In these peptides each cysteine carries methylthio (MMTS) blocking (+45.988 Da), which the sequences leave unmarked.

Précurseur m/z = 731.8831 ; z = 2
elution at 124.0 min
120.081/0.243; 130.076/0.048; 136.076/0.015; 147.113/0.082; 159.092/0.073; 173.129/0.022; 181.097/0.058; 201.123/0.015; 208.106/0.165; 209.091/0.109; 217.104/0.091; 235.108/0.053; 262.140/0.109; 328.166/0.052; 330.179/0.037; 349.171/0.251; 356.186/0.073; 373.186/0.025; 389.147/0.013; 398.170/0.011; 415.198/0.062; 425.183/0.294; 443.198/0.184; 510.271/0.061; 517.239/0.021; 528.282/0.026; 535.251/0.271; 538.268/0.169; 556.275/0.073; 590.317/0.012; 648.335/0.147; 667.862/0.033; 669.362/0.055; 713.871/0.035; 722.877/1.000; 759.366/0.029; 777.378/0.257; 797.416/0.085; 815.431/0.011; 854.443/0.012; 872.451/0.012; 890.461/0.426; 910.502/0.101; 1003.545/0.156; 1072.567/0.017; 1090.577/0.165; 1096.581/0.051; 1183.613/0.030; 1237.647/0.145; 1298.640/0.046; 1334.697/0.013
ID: QPFTVLEIWSDK (65%) / QPFTLVEIWSDK (10%)
What each peak is, assuming the first: {"120.08": "F immonium", "147.11": "y1", "159.09": "W immonium", "173.13": "internal TV-28", "201.12": "internal TV", "208.11": "b2-18", "209.09": "b2-17", "262.14": "y2", "349.17": "y3", "373.19": "b3", "389.15": "internal WSD", "517.24": "y4-18", "535.25": "y4", "556.28": "b5-17", "648.34": "y5", "669.36": "b6-17", "722.88": "p-18^2+", "759.37": "y6-18", "777.38": "y6", "797.42": "b7-18", "815.43": "b7", "872.45": "y7-18", "890.46": "y7", "910.50": "b8-18", "1072.57": "y9-18", "1090.58": "y9", "1096.58": "b9-18", "1183.61": "b10-18", "1237.65": "y10", "1298.64": "b11-18", "1334.70": "y11"}

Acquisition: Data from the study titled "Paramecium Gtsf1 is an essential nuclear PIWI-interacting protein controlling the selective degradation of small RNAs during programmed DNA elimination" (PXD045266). The sample was obtained from Paramecium triaurelia. Sample details: strain: 51; material: whole cells; time: about 1.5 h before onset of autogamy; extract: anti-FLAG immunoprecipitation. Cleaved with trypsin. The experiment used LTQ Orbitrap Elite as its mass spectrometer.